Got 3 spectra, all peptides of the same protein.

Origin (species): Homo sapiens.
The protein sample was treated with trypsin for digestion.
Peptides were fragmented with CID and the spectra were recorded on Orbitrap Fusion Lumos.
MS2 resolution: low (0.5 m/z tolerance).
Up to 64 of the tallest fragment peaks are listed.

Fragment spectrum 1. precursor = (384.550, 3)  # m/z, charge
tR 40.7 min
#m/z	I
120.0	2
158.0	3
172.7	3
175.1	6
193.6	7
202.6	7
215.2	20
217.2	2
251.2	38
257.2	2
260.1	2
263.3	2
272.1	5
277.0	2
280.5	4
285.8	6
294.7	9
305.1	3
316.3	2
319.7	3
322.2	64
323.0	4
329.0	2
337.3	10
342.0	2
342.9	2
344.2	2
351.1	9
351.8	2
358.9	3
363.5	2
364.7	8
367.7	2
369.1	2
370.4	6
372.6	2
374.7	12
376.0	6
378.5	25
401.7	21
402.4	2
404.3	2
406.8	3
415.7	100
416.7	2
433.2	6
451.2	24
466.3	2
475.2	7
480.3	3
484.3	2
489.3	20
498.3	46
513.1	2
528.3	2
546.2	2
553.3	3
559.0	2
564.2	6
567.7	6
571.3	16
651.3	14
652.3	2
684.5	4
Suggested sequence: [TMT6plex]-RDSLEFR [near certain, 99%]
Explained peaks: 415.7 (b5++), 322.2 (y2), 251.2 (b2++), 378.5 (parent-H2O+++), 451.2 (y3), 489.3 (b6++), 571.3 (b3-NH3), 651.3 (y5), 374.7 (y6-H2O++), 351.1 (b4++), 294.7 (b3++), 564.2 (y4), 175.1 (y1), 433.2 (y3-H2O), 158.0 (y1-NH3), 305.1 (y2-NH3), 484.3 (b2-NH3), 652.3 (y5 M+1)

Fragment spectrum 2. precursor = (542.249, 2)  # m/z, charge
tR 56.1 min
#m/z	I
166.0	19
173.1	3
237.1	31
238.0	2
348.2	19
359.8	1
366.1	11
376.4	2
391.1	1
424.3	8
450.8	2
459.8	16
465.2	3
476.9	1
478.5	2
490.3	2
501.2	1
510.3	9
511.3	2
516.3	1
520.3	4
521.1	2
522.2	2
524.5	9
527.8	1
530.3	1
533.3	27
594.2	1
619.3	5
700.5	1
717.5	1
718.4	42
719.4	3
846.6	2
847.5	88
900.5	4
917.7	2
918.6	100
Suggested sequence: [TMT6plex]-MEEVEAM[Oxidation] [near certain, 99%]
Explained peaks: 918.6 (b6), 847.5 (b5), 718.4 (b4), 237.1 (y2), 533.3 (parent-H2O++), 348.2 (y3-H2O), 166.0 (y1), 366.1 (y3), 619.3 (b3), 900.5 (b6-H2O), 465.2 (y4), 719.4 (b4 M+1)

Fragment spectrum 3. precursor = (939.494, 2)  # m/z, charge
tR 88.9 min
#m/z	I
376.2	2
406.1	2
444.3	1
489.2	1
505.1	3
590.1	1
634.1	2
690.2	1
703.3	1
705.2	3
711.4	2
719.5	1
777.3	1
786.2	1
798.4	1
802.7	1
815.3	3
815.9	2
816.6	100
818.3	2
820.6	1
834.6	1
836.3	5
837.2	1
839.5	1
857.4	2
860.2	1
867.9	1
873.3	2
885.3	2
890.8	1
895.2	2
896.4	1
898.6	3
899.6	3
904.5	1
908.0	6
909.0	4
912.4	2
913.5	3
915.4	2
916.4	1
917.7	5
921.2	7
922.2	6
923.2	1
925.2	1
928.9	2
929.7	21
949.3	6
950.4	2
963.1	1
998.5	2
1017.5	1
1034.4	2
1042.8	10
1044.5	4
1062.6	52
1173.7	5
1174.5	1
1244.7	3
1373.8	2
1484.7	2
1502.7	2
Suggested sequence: M[Oxidation]EEVEAMLLPETLK[TMT6plex] [near certain, 99%]
Explained peaks: 816.6 (y5), 1062.6 (b9), 929.7 (y6), 1042.8 (y7), 949.3 (b8), 836.3 (b7), 1173.7 (y8), 1044.5 (b9-H2O), 505.1 (b4), 1244.7 (y9), 705.2 (b6), 818.3 (b7-H2O), 376.2 (y1), 1373.8 (y10), 1502.7 (b13), 950.4 (b8 M+1), 837.2 (b7 M+1)

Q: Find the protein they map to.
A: Alpha-1-antichymotrypsin (SERPINA3, P01011).

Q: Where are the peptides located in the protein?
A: MEEVEAM (284-290), MEEVEAMLLPETLK (284-297), RDSLEFR (300-306).

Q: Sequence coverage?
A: Coverage by residue: 21 of 423 (5%).